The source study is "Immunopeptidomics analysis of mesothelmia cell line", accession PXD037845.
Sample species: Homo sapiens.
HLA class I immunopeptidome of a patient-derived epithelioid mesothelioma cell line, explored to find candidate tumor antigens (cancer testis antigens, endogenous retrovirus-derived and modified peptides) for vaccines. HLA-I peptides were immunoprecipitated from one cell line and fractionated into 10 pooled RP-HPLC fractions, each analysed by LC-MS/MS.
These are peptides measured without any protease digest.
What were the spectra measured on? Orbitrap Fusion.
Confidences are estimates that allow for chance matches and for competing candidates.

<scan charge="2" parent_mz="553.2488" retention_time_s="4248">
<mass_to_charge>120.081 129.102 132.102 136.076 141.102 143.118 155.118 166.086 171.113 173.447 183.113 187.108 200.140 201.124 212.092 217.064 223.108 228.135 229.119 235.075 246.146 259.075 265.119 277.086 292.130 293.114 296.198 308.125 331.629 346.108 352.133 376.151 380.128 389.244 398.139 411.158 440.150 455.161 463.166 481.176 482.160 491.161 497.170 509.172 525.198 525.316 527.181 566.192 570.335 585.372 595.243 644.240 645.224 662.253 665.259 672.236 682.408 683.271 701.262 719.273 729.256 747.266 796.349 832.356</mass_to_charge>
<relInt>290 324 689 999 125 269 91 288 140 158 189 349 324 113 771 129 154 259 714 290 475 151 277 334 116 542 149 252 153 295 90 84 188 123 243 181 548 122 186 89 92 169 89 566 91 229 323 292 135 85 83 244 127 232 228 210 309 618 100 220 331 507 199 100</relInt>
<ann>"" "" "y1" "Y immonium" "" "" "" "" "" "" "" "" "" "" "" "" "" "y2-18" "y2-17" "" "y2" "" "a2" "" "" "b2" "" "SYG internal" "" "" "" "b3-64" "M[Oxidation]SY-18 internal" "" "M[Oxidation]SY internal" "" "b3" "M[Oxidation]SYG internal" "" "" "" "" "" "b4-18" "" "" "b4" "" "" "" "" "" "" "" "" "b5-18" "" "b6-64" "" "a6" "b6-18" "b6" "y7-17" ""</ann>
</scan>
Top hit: YEM[Oxidation]SYGLNI, high, 99%
Modifications: oxidation on M3
Formula: C49H72N10O17S
Theoretical neutral mass: 1104.4798 Da
Precursor error: +3.0 ppm
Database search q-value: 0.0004
Neutral mass: 1104.483 Da
Order not shown by the fragments: Y1-E2, Y5-G6